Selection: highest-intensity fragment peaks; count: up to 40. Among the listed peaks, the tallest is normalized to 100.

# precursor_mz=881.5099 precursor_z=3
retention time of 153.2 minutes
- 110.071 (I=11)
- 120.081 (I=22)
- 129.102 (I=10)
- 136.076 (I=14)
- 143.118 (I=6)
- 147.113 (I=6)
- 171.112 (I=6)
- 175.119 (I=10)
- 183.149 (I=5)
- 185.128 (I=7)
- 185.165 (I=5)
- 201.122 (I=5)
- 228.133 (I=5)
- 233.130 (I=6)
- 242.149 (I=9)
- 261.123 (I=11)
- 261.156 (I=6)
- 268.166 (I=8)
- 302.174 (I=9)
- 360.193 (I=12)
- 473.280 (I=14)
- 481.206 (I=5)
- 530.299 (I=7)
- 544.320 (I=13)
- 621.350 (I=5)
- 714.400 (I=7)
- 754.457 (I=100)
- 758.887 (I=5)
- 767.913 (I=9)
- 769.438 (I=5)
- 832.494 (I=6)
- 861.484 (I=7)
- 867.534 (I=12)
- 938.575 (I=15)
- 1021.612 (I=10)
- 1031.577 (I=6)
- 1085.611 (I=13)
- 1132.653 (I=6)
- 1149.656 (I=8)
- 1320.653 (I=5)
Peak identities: 120.081: immonium F, 136.076: immonium Y, 143.118: a2, 171.112: b2, 175.119: y1, 185.128: internal LA, 233.130: internal PY-CO, 242.149: internal LQ, 261.123: internal PY, 268.166: b3, 360.193: internal PYV, 473.280: y5, 530.299: b5, 544.320: y6, 714.400: y14^2, 754.457: y8, 867.534: y9, 938.575: y10, 1021.612: y11-CH4SO, 1031.577: b9, 1085.611: y11
ID: VAPYVLQLFLATLQM(+15.99)ALPLAGLAGR
Conf.: 0.99
Formula: C124H204N30O31S; Monoisotopic mass: 2641.5030 Da; Precursor mass error: +1.9 ppm; Share of listed intensity explained: 71%; Backbone bonds with an ion: 12 of 24; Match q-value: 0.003; Protein: ATP-binding cassette sub-family B member 6 (Abcb6, Q9DC29); Precursor neutral mass: 2641.508 Da

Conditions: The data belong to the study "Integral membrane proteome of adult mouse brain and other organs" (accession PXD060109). Sampled organism(s): Mus musculus. Conditions of this sample: genotype: wild type; material: lung; extract: integral membrane fraction (carbonate-extracted); time: adult. Peptides were generated by digestion with trypsin.